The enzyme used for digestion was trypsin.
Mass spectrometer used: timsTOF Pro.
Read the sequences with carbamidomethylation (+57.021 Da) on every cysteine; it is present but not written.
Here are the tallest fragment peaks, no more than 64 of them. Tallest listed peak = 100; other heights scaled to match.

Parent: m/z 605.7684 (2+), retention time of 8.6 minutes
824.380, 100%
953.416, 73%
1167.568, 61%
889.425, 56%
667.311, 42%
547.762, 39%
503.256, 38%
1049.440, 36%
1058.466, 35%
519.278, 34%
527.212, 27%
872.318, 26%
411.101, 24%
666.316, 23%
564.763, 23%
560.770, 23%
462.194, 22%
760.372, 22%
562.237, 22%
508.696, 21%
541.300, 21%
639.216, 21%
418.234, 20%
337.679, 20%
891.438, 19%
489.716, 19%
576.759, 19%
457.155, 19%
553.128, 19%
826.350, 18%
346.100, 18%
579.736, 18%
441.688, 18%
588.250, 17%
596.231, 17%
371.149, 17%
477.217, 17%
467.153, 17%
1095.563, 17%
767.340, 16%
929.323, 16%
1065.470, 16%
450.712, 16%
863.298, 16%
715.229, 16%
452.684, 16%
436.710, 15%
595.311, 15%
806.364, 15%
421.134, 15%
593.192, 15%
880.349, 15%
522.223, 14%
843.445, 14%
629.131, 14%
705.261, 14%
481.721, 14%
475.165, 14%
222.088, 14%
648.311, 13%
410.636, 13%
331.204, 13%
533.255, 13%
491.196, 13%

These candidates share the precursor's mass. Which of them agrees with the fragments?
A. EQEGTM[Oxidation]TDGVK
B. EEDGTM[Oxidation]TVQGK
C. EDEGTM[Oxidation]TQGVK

A, peptide EQEGTM[Oxidation]TDGVK. Matched ions (b and y): 6 for A, 0 for B and 0 for C.

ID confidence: firm
Matched peaks: 418.23 y4 | 519.28 y5 +T | 666.32 y6 +M[Oxidation] | 824.38 y8 +GT | 953.42 y9 +E | 477.22 y9²⁺ | 648.31 y6-H2O | 806.36 y8-H2O | 889.43 y9-CH4SO | 527.21 b5-H2O